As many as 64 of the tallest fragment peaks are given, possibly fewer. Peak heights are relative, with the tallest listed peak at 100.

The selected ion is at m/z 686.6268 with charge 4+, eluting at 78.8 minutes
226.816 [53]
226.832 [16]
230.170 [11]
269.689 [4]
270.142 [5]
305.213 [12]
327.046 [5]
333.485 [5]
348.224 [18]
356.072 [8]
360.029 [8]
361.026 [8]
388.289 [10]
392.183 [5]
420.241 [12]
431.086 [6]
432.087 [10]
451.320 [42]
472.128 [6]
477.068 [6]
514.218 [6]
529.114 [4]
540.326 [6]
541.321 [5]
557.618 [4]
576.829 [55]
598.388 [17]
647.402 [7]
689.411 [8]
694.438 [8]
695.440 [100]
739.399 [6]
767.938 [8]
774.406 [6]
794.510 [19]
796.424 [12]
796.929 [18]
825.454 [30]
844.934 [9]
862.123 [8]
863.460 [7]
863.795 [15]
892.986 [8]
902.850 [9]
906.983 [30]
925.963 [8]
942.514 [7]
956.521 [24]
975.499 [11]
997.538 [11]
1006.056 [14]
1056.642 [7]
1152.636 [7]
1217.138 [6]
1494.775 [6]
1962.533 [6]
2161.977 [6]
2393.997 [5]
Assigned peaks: {"internal-PAT": 270.14, "whole tag": 305.21, "y3++": 348.22, "b1+": 420.24, "y1+": 451.32, "b5++": 576.83, "y2+": 598.39, "y3+": 695.44, "b9++": 767.94, "y4+": 794.51, "y11++": 796.42, "y11++ isotope": 796.93, "y12-H2O++": 844.93, "b11++": 925.96, "b12++": 975.50, "y6+": 1056.64}
Shortlist:
1. (tmtpro)-DQGK(tmtpro)DPATLDYVVPFK(tmtpro) plus a potassium ion in place of a proton (+37.956 Da), site not determined	0.90
Neutral mass: 2742.478 Da

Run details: The proteins underwent trypsin digestion. The experiment used Orbitrap Fusion Lumos as its mass spectrometer.